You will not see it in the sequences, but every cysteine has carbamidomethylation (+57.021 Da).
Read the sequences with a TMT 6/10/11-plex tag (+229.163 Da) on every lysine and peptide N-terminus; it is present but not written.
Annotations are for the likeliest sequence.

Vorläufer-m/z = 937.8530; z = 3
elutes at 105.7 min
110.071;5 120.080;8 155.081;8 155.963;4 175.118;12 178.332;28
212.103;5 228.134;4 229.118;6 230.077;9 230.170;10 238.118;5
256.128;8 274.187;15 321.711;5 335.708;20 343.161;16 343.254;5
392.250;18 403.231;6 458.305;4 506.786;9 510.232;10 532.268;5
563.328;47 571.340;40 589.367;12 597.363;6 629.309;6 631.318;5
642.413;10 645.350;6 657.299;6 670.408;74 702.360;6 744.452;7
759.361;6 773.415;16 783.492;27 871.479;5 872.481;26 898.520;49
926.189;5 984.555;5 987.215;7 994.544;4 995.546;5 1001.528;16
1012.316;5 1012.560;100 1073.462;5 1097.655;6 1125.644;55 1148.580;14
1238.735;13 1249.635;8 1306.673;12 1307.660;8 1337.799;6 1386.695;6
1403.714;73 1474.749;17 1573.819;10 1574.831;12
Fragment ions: y1 +R 175.118, y2 +V 274.187, y3 +E 403.231, y4 +E 532.268, y5 +I 645.350, y6 +Q 773.415, y7 +V 872.481, y8 +E 1001.528, y10 +TF 1249.635, y11 +G 1306.673, y12 +P 1403.714, y12^2+ 702.360, y13 +A 1474.749, y14 +V 1573.819, b1 +I 343.254, b3 +NN 571.340, b4 +V 670.408, b5 +I 783.492, b6 +D 898.520, b7 +N 1012.560, b8 +L 1125.644, b9 +I 1238.735, b10 +V 1337.799, y12-NH3 1386.695, b7-H2O 994.544, a4 642.413, a8 1097.655, internal-PG 155.081, internal-NL 228.134, internal-ID 229.118, internal-DN 230.077, internal-PGT-H2O 238.118, internal-PGT 256.128, internal-IDN 343.161, imm F 120.080, cleaved tag 230.170, b7-H2O iso1 995.546, y14 iso1 1574.831
Peptide matches:
- INNVIDNLIVAPGTFEVQIEEVR - confident
Elemental formula: C123[13C]4H208N31[15N]O39
Monoisotopic mass: 2810.5381 Da
Explained intensity: 73%
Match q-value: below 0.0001
Source protein: Interleukin enhancer-binding factor 2 (ILF2, Q12905)
Taxon: Homo sapiens
Neutral mass: 2810.537 Da

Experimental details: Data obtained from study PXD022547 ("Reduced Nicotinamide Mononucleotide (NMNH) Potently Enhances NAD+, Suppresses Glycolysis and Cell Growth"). Taxon: Homo sapiens. The sample: material: cultured cells. Digest: trypsin. How were the spectra acquired? On Orbitrap Fusion Lumos, using HCD.